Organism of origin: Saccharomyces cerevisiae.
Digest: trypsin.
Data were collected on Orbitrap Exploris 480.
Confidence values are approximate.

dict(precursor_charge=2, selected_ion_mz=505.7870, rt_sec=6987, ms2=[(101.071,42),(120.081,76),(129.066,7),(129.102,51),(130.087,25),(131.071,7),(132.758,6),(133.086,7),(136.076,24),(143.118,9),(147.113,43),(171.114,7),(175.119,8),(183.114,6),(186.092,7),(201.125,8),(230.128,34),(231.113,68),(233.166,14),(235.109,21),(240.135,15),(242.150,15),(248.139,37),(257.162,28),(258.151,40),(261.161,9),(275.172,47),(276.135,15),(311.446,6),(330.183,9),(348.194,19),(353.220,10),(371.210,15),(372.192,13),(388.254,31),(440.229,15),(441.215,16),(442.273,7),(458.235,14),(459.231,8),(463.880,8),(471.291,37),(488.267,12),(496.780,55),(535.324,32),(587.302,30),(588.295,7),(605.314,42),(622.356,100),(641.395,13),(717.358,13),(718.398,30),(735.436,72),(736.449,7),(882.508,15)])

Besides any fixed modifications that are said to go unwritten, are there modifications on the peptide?
Nope.

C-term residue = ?
K, lysine.

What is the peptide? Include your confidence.
1) QFLSFLQK | 99%

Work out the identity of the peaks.
622.356: y5
120.081: Imm-F
735.436: y6
496.780: prec-H2O^2+
129.102: y1-H2O
275.172: y2
147.113: y1
605.314: b5-H2O
101.071: a1
248.139: a2
535.324: y4
388.254: y3
718.398: b6-H2O
257.162: y2-H2O
130.087: y1-NH3
235.109: int. SF
348.194: int. FLS
276.135: b2
882.508: y7
242.150: int. LQ
371.210: b3-H2O
233.166: int. FL-CO
458.235: b4-H2O
372.192: b3-NH3
261.161: int. FL
330.183: int. FLS-H2O
201.125: int. LS
183.114: int. LS-H2O

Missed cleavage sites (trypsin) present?
Zero.

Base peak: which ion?
m/z 622.356: y5, the last 5 residues (SFLQK), charge 1+.

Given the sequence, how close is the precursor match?
From the calculated m/z, 505.7871, an error of -0.2 ppm follows.

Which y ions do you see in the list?
y1, y2, y3, y4, y5, y6 and y7.